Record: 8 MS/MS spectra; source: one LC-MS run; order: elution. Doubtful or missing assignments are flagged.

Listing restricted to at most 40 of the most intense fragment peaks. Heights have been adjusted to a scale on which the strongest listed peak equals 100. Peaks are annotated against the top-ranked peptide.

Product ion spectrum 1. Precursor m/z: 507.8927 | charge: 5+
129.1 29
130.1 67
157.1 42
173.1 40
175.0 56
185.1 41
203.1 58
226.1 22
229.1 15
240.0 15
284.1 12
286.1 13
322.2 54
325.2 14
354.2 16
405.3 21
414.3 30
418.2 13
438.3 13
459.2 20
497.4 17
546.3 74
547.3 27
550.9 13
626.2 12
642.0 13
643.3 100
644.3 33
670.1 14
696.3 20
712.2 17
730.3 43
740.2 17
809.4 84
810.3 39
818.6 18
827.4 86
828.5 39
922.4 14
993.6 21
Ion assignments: -
Candidates: no reliable match

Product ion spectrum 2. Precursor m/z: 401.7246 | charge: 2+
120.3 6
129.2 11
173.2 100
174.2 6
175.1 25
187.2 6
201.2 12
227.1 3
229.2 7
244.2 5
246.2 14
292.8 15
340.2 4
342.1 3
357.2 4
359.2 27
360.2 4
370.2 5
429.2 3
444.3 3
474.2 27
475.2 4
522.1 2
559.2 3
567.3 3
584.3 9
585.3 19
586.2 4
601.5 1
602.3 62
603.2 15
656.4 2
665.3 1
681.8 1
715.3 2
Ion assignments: y1 = 175.1, y2 = 246.2, y3 = 359.2, y4 = 474.2, y5 = 602.3, b2 = 201.2, b4 = 444.3, y2-NH3 = 229.2, y3-NH3 = 342.1, y5-H2O = 584.3, y5-NH3 = 585.3, y5-H2O++ = 292.8, a2 = 173.2, y3 13C = 360.2, y4 13C = 475.2, y5-NH3 13C = 586.2, y5 13C = 603.2
Candidates:
- SLQDLAR (leaning)
- LSQDLAR (doubtful)
Another sequence also explains some of the peaks.

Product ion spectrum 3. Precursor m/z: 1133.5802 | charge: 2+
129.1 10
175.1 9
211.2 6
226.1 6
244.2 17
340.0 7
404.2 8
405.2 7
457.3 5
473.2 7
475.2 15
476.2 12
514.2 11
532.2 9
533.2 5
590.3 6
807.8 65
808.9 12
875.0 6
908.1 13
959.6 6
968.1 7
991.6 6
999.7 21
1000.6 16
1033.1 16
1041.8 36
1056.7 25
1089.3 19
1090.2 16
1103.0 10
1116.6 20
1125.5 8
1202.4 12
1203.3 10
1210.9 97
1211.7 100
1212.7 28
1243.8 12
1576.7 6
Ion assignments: -
Candidates: unidentified

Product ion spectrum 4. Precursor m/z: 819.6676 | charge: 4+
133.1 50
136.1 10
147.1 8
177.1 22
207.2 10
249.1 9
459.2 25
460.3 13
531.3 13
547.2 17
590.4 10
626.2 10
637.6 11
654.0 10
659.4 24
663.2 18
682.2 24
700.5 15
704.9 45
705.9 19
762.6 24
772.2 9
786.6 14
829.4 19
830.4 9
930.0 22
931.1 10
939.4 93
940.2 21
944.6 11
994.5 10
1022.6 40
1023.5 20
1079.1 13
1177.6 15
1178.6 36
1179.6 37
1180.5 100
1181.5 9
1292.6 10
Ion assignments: -
Candidates: no reliable match

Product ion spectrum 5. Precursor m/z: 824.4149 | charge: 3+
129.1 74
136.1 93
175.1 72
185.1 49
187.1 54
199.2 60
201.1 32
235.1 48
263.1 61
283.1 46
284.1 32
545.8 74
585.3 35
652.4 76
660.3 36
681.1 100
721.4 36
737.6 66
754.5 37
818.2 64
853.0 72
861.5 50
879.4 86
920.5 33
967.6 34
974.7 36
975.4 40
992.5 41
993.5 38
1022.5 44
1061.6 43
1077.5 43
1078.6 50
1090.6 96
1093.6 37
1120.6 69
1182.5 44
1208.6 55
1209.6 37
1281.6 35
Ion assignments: -
Candidates: no confident match

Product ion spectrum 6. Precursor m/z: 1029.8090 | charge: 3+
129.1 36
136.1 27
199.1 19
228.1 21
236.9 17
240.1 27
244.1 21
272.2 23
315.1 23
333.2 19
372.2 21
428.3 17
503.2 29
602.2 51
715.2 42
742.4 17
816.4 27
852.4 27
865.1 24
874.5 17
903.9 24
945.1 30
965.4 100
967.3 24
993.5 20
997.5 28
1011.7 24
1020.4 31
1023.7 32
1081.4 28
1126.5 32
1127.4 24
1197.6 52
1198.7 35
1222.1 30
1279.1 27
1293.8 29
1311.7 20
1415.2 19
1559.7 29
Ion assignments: -
Candidates: unknown

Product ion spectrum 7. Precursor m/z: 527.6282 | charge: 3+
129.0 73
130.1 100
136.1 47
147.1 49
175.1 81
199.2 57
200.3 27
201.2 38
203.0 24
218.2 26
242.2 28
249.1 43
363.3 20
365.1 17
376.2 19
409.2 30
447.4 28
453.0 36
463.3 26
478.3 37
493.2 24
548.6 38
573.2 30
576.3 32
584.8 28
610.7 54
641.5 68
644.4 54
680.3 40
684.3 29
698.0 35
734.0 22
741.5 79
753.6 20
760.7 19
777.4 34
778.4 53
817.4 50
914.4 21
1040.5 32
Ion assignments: y1 = 147.1, y5 = 684.3, y7++ = 463.3, y8 = 1040.5, y9++ = 584.8, y10++ = 641.5, y11++ = 698.0, y12++ = 741.5, y1-H2O = 129.0, b7-H2O++ = 376.2
Candidates:
- VSLLQDLKDFFQK (confident)

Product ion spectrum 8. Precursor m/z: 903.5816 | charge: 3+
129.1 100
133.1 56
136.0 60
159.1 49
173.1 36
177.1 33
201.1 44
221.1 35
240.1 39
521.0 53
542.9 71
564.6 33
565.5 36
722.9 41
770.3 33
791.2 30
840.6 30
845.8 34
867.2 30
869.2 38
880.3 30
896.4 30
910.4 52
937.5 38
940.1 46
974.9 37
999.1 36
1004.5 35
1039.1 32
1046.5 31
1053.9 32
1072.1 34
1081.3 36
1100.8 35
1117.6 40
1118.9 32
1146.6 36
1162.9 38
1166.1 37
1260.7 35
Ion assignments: -
Candidates: unidentified

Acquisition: Source species: Mus musculus. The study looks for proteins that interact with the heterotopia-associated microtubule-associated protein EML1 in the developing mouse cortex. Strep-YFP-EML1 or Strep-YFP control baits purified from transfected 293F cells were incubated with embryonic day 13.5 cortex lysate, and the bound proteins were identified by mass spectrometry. The sample: strain: Swiss; material: embryonic cerebral cortex lysate; time: embryonic day 13.5; extract: Strep-Tactin pull-down, on-bead tryptic digest. Peptides were generated by digestion with trypsin. The instrument was Orbitrap Fusion, and the fragmentation method was HCD. Fragment m/z values are accurate only to about 0.5.